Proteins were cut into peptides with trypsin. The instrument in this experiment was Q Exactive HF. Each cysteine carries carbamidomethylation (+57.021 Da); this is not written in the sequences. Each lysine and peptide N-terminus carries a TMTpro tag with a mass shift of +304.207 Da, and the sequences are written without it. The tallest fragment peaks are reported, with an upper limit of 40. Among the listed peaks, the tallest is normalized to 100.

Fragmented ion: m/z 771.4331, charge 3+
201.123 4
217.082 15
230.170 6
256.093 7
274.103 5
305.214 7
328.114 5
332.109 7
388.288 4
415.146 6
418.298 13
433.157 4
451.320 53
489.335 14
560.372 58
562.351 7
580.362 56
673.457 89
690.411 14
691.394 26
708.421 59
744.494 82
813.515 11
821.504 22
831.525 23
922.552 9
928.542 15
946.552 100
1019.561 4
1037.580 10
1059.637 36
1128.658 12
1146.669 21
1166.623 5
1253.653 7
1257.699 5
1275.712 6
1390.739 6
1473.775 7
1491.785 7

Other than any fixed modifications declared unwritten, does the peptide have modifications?
No, none.

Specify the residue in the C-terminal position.
K = lysine.

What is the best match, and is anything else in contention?
1) LAALASDLSEDTLQEK | 0.99

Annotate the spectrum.
| m/z | ion |
|---|---|
| 451.320 | y1 |
| 580.362 | y2 |
| 708.421 | y3 |
| 821.504 | y4 |
| 922.552 | y5 |
| 1037.580 | y6 |
| 1166.623 | y7 |
| 1253.653 | y8 |
| 418.298 | b1 |
| 489.335 | b2 |
| 560.372 | b3 |
| 673.457 | b4 |
| 744.494 | b5 |
| 831.525 | b6 |
| 946.552 | b7 |
| 1059.637 | b8 |
| 1146.669 | b9 |
| 1275.712 | b10 |
| 1390.739 | b11 |
| 1491.785 | b12 |
| 562.351 | y2-H2O |
| 690.411 | y3-H2O |
| 691.394 | y3-NH3 |
| 1019.561 | y6-H2O |
| 813.515 | b6-H2O |
| 928.542 | b7-H2O |
| 1128.658 | b9-H2O |
| 1257.699 | b10-H2O |
| 1473.775 | b12-H2O |
| 201.123 | int(LS) |
| 217.082 | int(SE) |
| 256.093 | int(ASD-H2O) |
| 274.103 | int(ASD) |
| 332.109 | int(SED) |
| 433.157 | int(SEDT) |
| 305.214 | tag ion |

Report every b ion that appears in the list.
b1, b2, b3, b4, b5, b6, b7, b8, b9, b10, b11 and b12.

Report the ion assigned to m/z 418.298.
Ion: b1. m/z: 418.298. Corresponds to the first residue (L), charge 1+.

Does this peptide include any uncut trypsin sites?
None present.

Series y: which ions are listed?
y1, y2, y3, y4, y5, y6, y7 and y8.